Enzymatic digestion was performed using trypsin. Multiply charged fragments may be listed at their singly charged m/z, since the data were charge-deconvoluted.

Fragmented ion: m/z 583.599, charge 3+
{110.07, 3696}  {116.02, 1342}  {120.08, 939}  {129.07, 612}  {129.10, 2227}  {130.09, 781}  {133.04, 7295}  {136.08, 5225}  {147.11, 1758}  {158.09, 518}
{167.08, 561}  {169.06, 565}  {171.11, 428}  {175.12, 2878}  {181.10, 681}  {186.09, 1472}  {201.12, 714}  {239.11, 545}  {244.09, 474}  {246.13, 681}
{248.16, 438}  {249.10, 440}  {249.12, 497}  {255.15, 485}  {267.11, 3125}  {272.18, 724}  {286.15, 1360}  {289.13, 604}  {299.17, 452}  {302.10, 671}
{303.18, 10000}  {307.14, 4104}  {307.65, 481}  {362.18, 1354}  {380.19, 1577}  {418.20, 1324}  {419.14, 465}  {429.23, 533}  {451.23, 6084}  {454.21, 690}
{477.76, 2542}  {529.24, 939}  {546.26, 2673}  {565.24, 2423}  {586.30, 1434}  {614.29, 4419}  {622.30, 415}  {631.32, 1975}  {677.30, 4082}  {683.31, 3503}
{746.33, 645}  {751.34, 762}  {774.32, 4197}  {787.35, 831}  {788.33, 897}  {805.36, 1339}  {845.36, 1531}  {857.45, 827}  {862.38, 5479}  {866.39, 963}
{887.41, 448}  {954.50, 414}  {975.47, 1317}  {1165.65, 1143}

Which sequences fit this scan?
HELAYC(cam)LGQMQDQR, 99%

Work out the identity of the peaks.
303.18 -> y_2; 133.04 -> imm(C(cam)); 451.23 -> b_4; 862.38 -> y_7; 136.08 -> imm(Y); 614.29 -> b_5; 774.32 -> b_6; 677.30 -> y_5; 110.07 -> imm(H); 267.11 -> b_2; 175.12 -> y_1; 546.26 -> y_4; 380.19 -> b_3; 845.36 -> y_7-NH3; 186.09 -> internal GQ; 586.30 -> a_5; 286.15 -> y_2-NH3; 362.18 -> b_3-H2O; 805.36 -> y_6; 418.20 -> y_3; 975.47 -> y_8; 529.24 -> y_4-NH3; 788.33 -> y_6-NH3; 787.35 -> y_6-H2O; 746.33 -> a_6; 239.11 -> a_2; 158.09 -> y_1-NH3; 307.65 -> b_5²⁺; 244.09 -> internal QD; 299.17 -> internal LGQ; 887.41 -> b_7; 249.10 -> b_2-H2O; 171.11 -> internal LG

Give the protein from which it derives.
Deoxyhypusine hydroxylase (LOC118264656, A0A9R0EGP7, Spodoptera frugiperda), residues 58 to 71 (other genes whose proteins hold it: 1).

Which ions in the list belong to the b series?
b2, b3, b4, b5, b6 and b7.